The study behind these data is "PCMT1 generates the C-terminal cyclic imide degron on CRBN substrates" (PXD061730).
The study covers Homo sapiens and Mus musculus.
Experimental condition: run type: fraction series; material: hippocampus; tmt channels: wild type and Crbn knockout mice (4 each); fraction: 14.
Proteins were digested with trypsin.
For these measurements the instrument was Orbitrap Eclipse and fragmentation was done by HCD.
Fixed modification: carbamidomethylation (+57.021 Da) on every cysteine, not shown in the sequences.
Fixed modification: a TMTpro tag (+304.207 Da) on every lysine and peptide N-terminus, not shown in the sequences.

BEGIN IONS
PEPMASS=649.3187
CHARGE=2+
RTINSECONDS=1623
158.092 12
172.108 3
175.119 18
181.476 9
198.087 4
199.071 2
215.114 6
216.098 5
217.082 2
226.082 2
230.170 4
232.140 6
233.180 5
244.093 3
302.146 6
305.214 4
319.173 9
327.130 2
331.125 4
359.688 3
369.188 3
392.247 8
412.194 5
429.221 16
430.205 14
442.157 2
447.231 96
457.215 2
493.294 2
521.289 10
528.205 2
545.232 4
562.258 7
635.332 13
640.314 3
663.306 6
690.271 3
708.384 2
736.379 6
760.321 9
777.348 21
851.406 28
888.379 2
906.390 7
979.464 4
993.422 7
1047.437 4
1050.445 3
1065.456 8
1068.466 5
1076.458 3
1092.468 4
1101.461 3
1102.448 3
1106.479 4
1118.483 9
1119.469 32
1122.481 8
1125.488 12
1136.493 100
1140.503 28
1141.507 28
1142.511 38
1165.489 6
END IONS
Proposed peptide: SENTDQSGR
Match confidence: 99%
Precursor mass error: -0.2 ppm | Explained intensity: 50% | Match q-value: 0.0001 | Species: Mus musculus | Neutral mass: 1296.623 Da | Order taken from the database: none
Ions assigned:
y1+	175.12
y2+	232.14
y3+	319.17
y4+	447.23
y5+	562.26
y6+	663.31
y7+	777.35
y8+	906.39
b1+	392.25
b2+	521.29
b3+	635.33
b4+	736.38
b5+	851.41
b6+	979.46
y1-NH3+	158.09
y2-NH3+	215.11
y3-NH3+	302.15
y4-H2O+	429.22
y4-NH3+	430.21
y5-NH3+	545.23
y7-NH3+	760.32
y8-H2O+	888.38
a2+	493.29
a4+	708.38
precursor-H2O++	640.31
NT-H2O internal	198.09
TD-H2O internal	199.07
NT internal	216.10
TD internal	217.08
EN-H2O internal	226.08
EN internal	244.09
NTD internal	331.13
cleaved tag	305.21